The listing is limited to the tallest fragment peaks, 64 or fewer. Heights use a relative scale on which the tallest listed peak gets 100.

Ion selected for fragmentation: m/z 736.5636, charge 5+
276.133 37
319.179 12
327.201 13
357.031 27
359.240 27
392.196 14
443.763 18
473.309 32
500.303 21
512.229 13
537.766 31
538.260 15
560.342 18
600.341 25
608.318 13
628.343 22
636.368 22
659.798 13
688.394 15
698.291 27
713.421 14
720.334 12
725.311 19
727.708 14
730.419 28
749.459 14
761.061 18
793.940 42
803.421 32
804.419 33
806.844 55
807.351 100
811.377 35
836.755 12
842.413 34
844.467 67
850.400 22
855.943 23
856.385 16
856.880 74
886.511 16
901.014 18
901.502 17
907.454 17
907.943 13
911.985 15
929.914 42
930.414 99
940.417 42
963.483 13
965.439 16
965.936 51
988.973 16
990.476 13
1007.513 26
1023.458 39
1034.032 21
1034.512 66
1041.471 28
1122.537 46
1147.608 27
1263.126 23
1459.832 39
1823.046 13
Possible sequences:
1. TALHDC[+57.0215]LETIDETLDELHETVEDLHLYPTKK 90%
Modified residues: carbamidomethylation on C6; Molecular formula: C160H252N40O57S; Precursor neutral mass: 3677.782 Da
Ion assignments:
276.133 37 unknown
319.179 12 unknown
327.201 13 internal PTK
357.031 27 unknown
359.240 27 unknown
392.196 14 unknown
443.763 18 y7++
473.309 32 y4
500.303 21 y8++
512.229 13 b9-H2O++
537.766 31 unknown
538.260 15 b5
560.342 18 unknown
600.341 25 unknown
608.318 13 y15+++
628.343 22 unknown
636.368 22 y5
659.798 13 unknown
688.394 15 unknown
698.291 27 b6
713.421 14 unknown
720.334 12 unknown
725.311 19 unknown
727.708 14 unknown
730.419 28 unknown
749.459 14 y6
761.061 18 y19+++
793.940 42 unknown
803.421 32 unknown
804.419 33 unknown
806.844 55 unknown
807.351 100 unknown
811.377 35 b7
836.755 12 unknown
842.413 34 y21+++
844.467 67 unknown
850.400 22 unknown
855.943 23 unknown
856.385 16 unknown
856.880 74 unknown
886.511 16 y7
901.014 18 unknown
901.502 17 unknown
907.454 17 unknown
907.943 13 unknown
911.985 15 y15++
929.914 42 unknown
930.414 99 unknown
940.417 42 b8
963.483 13 unknown
965.439 16 unknown
965.936 51 unknown
988.973 16 unknown
990.476 13 unknown
1007.513 26 unknown
1023.458 39 b9-H2O
1034.032 21 y17++
1034.512 66 unknown
1041.471 28 b9
1122.537 46 unknown
1147.608 27 unknown
1263.126 23 y21++
1459.832 39 unknown
1823.046 13 unknown

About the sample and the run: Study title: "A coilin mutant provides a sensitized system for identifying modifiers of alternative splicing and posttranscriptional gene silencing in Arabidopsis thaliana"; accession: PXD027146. Species of origin: Arabidopsis thaliana. Recorded for this sample: strain: Col-0; material: seedlings; time: 2 weeks old. Digestion of the proteins employed trypsin. The peptide ions were fragmented by HCD; the mass spectrometer was Q Exactive.